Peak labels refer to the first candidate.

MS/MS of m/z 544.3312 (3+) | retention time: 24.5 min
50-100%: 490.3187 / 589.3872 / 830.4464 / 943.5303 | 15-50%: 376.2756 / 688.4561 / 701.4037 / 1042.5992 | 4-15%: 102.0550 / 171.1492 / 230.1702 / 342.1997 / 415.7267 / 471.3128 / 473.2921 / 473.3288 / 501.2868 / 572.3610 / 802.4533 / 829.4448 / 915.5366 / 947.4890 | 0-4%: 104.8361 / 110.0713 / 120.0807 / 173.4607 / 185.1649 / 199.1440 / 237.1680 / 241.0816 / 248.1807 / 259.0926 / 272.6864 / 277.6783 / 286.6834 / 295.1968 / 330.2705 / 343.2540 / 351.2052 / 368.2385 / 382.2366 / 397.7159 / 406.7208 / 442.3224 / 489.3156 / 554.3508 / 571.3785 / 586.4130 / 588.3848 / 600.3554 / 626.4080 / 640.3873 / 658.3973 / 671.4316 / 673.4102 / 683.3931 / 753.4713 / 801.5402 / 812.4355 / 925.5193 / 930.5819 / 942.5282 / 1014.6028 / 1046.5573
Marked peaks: y1 (376.2756), y2 (490.3187), y3 (589.3872), y3^2+ (295.1968), y4 (688.4561), y5 (801.5402), y6 (930.5819), b1 (343.2540), b2 (471.3128), b3 (572.3610), b4 (701.4037), b5 (830.4464), b6 (943.5303), b7 (1042.5992), y2-NH3 (473.2921), y3-H2O (571.3785), y3-NH3^2+ (286.6834), y4-NH3 (671.4316), b3-H2O (554.3508), b4-H2O (683.3931), b5-H2O (812.4355), b6-H2O (925.5193), a4 (673.4102), a5 (802.4533), a6 (915.5366), a7 (1014.6028), int. VV-CO (171.1492), int. VV (199.1440), int. EE-H2O (241.0816), int. EE (259.0926), int. ELV (342.1997), immonium E (102.0550), intact tag (230.1702)
Peptide candidates:
1. (+229.16)-LQTEELVVNK(+229.16), probability 99%
Theoretical neutral mass: 1629.9707 Da; Mass error: +0.6 ppm; Explained intensity: 83%; Bond coverage: 9 of 9; Protein's organism: Homo sapiens; Neutral mass: 1629.972 Da; Peptide ends: one end was not made by the enzyme; Order taken from the database: none

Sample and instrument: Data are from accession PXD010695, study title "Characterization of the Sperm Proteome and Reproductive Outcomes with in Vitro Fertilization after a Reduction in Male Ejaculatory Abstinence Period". Sample source (organism): Homo sapiens. Recorded for this sample: material: sperm from semen; clinical group: normal. The proteins had been digested by trypsin. The instrument was Orbitrap Fusion, and the fragmentation method was HCD.